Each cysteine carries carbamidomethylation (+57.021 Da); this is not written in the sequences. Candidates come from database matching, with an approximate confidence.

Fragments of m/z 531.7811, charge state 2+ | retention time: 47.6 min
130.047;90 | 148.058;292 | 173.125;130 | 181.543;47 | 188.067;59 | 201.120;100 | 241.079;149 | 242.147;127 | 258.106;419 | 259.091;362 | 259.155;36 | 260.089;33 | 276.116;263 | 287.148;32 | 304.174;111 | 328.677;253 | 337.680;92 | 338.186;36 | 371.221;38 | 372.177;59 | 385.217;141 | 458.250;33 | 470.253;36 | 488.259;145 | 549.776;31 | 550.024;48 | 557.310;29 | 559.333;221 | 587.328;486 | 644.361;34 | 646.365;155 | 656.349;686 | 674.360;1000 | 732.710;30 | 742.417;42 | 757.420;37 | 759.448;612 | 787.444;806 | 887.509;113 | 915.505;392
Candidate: RFPSVSLQE - confident
Chemical formula: C47H75N13O15 | Calculated mass: 1061.5506 Da | Precursor error: -2.7 ppm | Protein: Proline-rich protein 4 (PRR4, Q16378) | Protein positions: 106-114 | Protein's organism: Homo sapiens
Marked peaks: 674.360 b6 | 787.444 b7 | 656.349 b6-18 | 759.448 a7 | 587.328 b5 | 258.106 y2-18 | 915.505 b8 | 259.091 y2-17 | 148.058 y1 | 276.116 y2 | 328.677 b6-18(2+) | 559.333 a5 | 646.365 a6 | 488.259 b4 | 385.217 b7-18(2+) | 242.147 int. LQ | 887.509 a8 | 304.174 b2 | 337.680 b6(2+) | 130.047 y1-18 | 372.177 y3-17 | 470.253 b4-18 | 458.250 b8(2+) | 287.148 b2-17

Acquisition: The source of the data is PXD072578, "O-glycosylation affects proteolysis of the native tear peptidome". This sample is of Homo sapiens origin. The sample: material: tear fluid; extract: endogenous peptides (10 kDa filtrate). Enzyme field: none; sample not digested. Peptides were fragmented with HCD and the spectra were recorded on Orbitrap Eclipse.